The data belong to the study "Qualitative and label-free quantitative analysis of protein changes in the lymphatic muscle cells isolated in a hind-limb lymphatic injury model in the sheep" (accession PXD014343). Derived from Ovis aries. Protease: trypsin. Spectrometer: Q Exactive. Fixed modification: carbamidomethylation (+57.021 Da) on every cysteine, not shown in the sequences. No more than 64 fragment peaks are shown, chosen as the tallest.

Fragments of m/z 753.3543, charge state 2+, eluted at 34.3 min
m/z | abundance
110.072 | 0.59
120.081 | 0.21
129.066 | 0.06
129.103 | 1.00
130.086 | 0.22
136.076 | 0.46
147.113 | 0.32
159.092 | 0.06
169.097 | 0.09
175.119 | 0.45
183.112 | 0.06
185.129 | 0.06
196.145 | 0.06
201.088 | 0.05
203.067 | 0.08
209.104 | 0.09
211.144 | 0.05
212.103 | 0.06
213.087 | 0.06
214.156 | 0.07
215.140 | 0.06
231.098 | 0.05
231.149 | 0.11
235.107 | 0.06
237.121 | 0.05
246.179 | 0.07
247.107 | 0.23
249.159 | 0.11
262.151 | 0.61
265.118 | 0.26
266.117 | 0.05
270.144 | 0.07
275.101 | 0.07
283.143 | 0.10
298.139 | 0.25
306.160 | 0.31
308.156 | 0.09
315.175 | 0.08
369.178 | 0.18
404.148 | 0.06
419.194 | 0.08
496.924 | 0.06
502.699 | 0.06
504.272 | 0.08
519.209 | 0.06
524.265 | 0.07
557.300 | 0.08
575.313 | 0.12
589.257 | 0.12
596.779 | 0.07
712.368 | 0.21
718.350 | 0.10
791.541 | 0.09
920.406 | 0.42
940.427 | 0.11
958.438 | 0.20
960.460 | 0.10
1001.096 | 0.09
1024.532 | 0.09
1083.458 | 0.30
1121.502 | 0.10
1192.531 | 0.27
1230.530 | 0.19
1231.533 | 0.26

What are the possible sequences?
KFFYSDQNVDSR (firm)

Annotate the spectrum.
imm(F) = 120.081 | imm(Y) = 136.076 | y_1 = 175.119 | y_2 = 262.151 | y_6 = 718.350 | y_8 = 920.406 | y_9 = 1083.458 | y_10 = 1230.530 | y_10 13C = 1231.533

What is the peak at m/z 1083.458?
m/z 1083.458 represents y_9, namely the last 9 residues (YSDQNVDSR), charge 1+.

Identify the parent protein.
Talin 1 (TLN1, A0AC11B6Y6), residues 196 to 207; the same sequence is also encoded elsewhere (other genes: 3).

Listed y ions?
y1, y2, y6, y8, y9 and y10.